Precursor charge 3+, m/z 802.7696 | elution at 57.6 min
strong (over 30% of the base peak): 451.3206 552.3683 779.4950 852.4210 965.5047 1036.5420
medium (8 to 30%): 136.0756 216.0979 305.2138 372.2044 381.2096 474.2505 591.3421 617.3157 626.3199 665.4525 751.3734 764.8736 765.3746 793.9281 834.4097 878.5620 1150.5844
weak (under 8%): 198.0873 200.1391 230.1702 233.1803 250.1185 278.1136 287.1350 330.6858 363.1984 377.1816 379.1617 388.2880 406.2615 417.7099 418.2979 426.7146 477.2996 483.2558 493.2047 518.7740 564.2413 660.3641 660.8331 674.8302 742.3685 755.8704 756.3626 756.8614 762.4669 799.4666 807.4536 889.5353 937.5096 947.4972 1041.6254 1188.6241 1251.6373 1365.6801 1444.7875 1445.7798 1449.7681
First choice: [TMTpro]-TANC[Carbamidomethyl]TLANTNYVNITK[TMTpro]
Match probability: 99%
PTMs: a TMTpro tag on the N-terminus, carbamidomethylation on C4 and a TMTpro tag on K16; Molecular formula: C91[13C]14H174N24[15N]4O33S; Calculated mass: 2405.2870 Da; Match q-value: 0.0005; Protein match: Potassium voltage-gated channel subfamily A member 2 (Kcna2, P63141); Protein's organism: Mus musculus; Measured neutral mass: 2405.287 Da
Annotated peaks:
m/z 451.3206: y1
m/z 552.3683: y2
m/z 665.4525: y3
m/z 779.4950: y4
m/z 878.5620: y5
m/z 1041.6254: y6
m/z 406.2615: b1
m/z 477.2996: b2
m/z 591.3421: b3
m/z 751.3734: b4
m/z 852.4210: b5
m/z 965.5047: b6
m/z 1036.5420: b7
m/z 1150.5844: b8
m/z 1251.6373: b9
m/z 1365.6801: b10
m/z 762.4669: y4-NH3
m/z 834.4097: b5-H2O
m/z 947.4972: b6-H2O
m/z 937.5096: a6
m/z 198.0873: int. NT-H2O
m/z 216.0979: int. NT
m/z 250.1185: int. NY-CO
m/z 278.1136: int. NY
m/z 287.1350: int. ANT
m/z 377.1816: int. NYV
m/z 379.1617: int. TNY
m/z 493.2047: int. NTNY
m/z 136.0756: immonium Y
m/z 305.2138: intact tag

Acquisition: organism=Mus musculus. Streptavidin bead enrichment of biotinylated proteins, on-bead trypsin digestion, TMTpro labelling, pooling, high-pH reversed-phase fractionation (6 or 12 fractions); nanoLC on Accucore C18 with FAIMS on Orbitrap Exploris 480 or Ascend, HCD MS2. Proteolysis: trypsin. For these spectra the fragmentation method was HCD.